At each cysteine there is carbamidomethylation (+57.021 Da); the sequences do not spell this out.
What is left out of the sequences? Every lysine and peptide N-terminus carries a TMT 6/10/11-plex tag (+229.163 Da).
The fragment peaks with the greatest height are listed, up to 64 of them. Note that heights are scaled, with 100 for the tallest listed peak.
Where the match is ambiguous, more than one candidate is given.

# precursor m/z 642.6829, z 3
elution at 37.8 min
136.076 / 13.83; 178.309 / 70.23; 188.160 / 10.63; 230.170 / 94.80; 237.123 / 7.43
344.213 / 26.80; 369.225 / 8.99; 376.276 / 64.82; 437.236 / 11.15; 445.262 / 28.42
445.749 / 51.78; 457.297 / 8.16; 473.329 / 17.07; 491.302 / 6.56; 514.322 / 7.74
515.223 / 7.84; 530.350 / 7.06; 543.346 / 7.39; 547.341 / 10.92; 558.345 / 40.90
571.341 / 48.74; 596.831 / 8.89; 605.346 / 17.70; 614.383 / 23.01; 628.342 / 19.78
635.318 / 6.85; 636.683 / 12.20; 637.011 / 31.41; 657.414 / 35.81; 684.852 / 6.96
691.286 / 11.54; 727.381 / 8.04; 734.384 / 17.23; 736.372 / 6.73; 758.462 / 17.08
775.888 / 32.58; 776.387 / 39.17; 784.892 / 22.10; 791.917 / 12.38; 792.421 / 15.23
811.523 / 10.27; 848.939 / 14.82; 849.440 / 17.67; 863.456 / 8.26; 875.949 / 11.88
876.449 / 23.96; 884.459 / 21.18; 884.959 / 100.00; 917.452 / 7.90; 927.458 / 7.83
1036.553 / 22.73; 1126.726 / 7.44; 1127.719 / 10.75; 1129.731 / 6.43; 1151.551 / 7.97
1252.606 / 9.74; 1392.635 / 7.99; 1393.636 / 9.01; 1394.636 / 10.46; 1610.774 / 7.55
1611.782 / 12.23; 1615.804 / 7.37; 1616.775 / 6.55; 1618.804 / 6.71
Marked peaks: y1 376.276, y2 491.302, y3 605.346, y4 734.384, y5 2+ 445.749, y8 2+ 635.318, y9 2+ 684.852, y11 2+ 791.917, b1 344.213, b2 445.262, b3 558.345, b4 657.414, b5 758.462, b7 1036.553, b8 2+ 596.831, b11 2+ 775.888, y5-NH3 2+ 437.236, y7-NH3 1151.551, y8-NH3 1252.606, a3 530.350, precursor-H2O 3+ 636.683, precursor-NH3 3+ 637.011, internal DREN 515.223, imm(Y) 136.076, intact tag 230.170, b11 2+ iso1 776.387, y11 2+ iso1 792.421
Peptide call: NTLVTYDRENDK
Confidence in the match: 99%
Monoisotopic mass: 1925.0260 Da
Bond coverage: 10 of 11
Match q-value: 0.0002
Neutral mass: 1925.027 Da

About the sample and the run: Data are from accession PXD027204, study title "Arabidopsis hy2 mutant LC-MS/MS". The origin of the sample is Arabidopsis thaliana. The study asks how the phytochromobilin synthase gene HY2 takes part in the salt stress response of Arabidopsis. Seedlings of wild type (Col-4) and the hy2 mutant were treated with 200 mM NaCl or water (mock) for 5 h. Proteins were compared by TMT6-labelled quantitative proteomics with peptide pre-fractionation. Sample conditions: strain: Col-4; material: seedlings; genotype: wild type; medium: half-strength Murashige and Skoog, 1% sucrose, agar; fraction: 5. Peptides were produced with trypsin as the protease. Fragment spectra were generated by HCD and measured on Orbitrap Fusion Lumos.